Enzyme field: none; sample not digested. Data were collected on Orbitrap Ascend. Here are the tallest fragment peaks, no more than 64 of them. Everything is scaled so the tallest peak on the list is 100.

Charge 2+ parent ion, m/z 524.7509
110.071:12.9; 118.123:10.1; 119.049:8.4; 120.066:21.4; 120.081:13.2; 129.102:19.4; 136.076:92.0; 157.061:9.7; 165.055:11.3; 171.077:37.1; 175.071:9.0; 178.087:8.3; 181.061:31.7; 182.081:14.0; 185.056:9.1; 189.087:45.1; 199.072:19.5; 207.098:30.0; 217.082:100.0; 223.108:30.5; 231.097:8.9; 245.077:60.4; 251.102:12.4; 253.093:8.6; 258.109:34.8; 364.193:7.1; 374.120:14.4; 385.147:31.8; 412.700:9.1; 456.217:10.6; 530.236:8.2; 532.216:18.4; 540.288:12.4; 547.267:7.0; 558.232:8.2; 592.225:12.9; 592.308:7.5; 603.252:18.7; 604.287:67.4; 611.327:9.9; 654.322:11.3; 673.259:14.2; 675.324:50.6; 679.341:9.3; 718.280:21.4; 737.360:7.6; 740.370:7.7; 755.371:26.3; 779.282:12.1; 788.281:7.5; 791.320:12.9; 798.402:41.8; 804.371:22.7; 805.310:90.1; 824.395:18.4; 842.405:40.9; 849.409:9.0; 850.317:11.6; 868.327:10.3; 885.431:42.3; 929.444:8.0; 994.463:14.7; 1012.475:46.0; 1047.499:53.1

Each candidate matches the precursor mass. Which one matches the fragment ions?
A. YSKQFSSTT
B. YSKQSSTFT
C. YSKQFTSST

C
How many b and y ions match? 6 for A, 5 for B and 9 for C.

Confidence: 99%
Ion assignments: 120.066 -> y1 | 120.081 -> immonium F | 136.076 -> immonium Y | 189.087 -> y2-H2O | 207.098 -> y2 | 223.108 -> a2 | 251.102 -> b2 | 412.700 -> b7-H2O++ | 456.217 -> b8-H2O++ | 654.322 -> b5 | 737.360 -> b6-H2O | 755.371 -> b6 | 798.402 -> y7 | 824.395 -> b7-H2O | 842.405 -> b7 | 885.431 -> y8 | 929.444 -> b8
Probably co-isolated: DESDAFHDN, 2+, precursor 525.19. Ions: 245.077 -> b2 | 385.147 -> y3 | 532.216 -> y4 | 603.252 -> y5 | 718.280 -> y6 | 805.310 -> y7